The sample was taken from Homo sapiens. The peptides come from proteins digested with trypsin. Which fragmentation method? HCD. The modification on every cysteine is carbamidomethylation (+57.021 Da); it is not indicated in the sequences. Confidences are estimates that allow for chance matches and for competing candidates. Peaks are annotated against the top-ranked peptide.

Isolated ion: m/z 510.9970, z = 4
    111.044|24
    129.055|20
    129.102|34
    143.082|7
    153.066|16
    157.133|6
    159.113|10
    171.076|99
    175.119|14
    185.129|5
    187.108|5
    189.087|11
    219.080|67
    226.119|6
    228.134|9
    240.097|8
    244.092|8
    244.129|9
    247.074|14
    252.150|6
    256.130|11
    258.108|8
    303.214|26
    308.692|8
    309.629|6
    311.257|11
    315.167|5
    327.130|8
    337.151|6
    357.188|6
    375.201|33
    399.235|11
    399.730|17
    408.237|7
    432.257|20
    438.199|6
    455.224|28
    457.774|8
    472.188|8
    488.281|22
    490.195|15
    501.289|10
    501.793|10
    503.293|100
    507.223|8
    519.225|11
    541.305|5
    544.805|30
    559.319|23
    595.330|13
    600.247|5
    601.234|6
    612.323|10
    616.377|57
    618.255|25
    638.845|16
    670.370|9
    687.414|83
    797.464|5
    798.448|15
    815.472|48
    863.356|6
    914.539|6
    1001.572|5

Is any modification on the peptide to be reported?
Yes. Reportable: oxidation on M6.

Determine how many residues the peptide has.
18 residues.

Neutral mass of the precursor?
Evaluating 4 × (m/z − 1.00728) gives 2039.959 Da.

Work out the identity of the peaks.
303.214 y2 | 432.257 y3 | 503.293 y4 | 252.150 y4^2 | 616.377 y5 | 308.692 y5^2 | 687.414 y6 | 815.472 y7 | 408.237 y7^2 | 914.539 y8 | 457.774 y8^2 | 1001.572 y9 | 501.289 y9^2 | 544.805 y10^2 | 595.330 y11^2 | 638.845 y12^2 | 247.074 b2 | 490.195 b4 | 618.255 b5 | 309.629 b5^2 | 129.102 y1-H2O | 797.464 y7-H2O | 798.448 y7-NH3 | 399.235 y7-H2O^2 | 399.730 y7-NH3^2 | 472.188 b4-H2O | 600.247 b5-H2O | 219.080 a2 | 157.133 AL-CO internal | 159.113 SV-CO internal | 171.076 ST-H2O internal | 185.129 AL internal | 187.108 SV internal | 189.087 ST internal | 228.134 VQ internal | 244.092 DQ internal | 244.129 KD internal | 315.167 SVQ internal | 357.188 AER internal | 519.225 KDQM[+15.9949] internal | 501.793 y9^2 isotope

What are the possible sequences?
DMKDQM[+15.9949]STSSVQALAERK (99%)

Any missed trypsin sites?
Cleavage did not occur after K3 and R17; the total is 2.

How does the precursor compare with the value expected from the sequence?
The calculated m/z equals 510.9977; accordingly, the error equals -1.3 ppm.

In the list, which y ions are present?
y2, y3, y4, y5, y6, y7, y8, y9, y10, y11 and y12.

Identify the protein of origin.
Syntaxin-6 (STX6, O43752), residues 101 to 118.